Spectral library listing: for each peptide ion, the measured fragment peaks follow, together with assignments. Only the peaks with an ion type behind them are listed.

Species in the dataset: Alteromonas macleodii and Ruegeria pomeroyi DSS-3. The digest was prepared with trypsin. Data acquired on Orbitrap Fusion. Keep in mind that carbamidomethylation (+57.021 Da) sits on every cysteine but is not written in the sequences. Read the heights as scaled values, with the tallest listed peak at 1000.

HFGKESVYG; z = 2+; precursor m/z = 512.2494
(239.102 968) "y2"|(257.139 823) "a2"|(285.134 1000) "b2"|(291.146 129) "b5-H2O²⁺"|(324.144 143) "b3-H2O"|(343.667 129) "b6²⁺"
(384.197 296) "b7-H2O²⁺"|(470.250 159) "b4"|(581.281 291) "b5-H2O"|(668.315 171) "b6-H2O"|(686.325 145) "b6"|(757.399 165) "a7"
(767.390 351) "b7-H2O"|(785.395 245) "b7"
Confidence: 99%